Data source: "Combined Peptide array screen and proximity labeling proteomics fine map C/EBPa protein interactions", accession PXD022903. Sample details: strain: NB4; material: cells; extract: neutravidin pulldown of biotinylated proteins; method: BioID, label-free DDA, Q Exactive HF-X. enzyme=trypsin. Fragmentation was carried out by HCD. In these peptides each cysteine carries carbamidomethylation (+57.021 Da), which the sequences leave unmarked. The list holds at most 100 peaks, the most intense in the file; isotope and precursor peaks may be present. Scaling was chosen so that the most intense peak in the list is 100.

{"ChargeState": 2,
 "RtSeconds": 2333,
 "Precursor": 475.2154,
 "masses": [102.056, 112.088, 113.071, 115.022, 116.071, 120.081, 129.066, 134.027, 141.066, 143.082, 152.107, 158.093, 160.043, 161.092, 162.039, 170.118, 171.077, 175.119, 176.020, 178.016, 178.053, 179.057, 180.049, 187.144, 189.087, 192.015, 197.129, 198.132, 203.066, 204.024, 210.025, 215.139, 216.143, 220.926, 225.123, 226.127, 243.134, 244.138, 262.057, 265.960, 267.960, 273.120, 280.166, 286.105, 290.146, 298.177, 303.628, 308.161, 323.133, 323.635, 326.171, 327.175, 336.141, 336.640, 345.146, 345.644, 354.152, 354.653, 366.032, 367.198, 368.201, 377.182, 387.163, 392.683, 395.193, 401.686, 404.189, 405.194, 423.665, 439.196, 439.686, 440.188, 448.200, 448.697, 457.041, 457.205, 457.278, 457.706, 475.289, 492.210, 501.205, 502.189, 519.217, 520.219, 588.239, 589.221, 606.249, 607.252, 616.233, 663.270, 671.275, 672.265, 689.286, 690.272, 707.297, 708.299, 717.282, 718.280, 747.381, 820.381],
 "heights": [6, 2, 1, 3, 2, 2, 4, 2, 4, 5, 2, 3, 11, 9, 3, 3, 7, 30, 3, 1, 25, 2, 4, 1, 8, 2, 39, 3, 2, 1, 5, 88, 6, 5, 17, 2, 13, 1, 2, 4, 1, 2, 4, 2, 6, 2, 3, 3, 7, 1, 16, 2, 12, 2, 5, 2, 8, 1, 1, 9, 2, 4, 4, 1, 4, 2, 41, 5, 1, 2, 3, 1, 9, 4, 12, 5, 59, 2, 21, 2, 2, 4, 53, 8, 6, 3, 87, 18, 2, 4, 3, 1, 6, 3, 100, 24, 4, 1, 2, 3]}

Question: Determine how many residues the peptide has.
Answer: 8 residues in total.

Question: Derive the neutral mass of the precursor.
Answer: Neutral mass = 2 × (m/z − 1.00728) = 948.416 Da.

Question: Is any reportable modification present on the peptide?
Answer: No, none.

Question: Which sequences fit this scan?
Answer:
* ELTSDNDR - high

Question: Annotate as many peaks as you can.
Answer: 707.297 [y6]; 215.139 [a2]; 606.249 [y5]; 519.217 [y4]; 404.189 [y3]; 175.119 [y1]; 708.299 [y6 M+1]; 607.252 [y5 M+1]; 225.123 [b2-H2O]; 326.171 [b3-H2O]; 243.134 [b2]; 161.092 [int. TS-CO]; 520.219 [y4 M+1]; 354.152 [y6^2]; 189.087 [int. TS]; 171.077 [int. TS-H2O]; 102.056 [a1]; 290.146 [y2]; 689.286 [y6-H2O]; 588.239 [y5-H2O]; 216.143 [a2 M+1]; 345.146 [y6-H2O^2]; 405.194 [y3 M+1]; 502.189 [y4-NH3]; 387.163 [y3-NH3]; 303.628 [y5^2]; 690.272 [y6-NH3]; 158.093 [y1-NH3]; 589.221 [y5-NH3]; 820.381 [y7]; 501.205 [y4-H2O]; 273.120 [y2-NH3]; 401.686 [y7-H2O^2]; 203.066 [int. SD]; 327.175 [b3-H2O M+1]; 226.127 [b2-H2O M+1]; 112.088 [imm. R-NH3]; 354.653 [y6^2 M+1]; 244.138 [b2 M+1]

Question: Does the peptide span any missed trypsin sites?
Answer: Zero.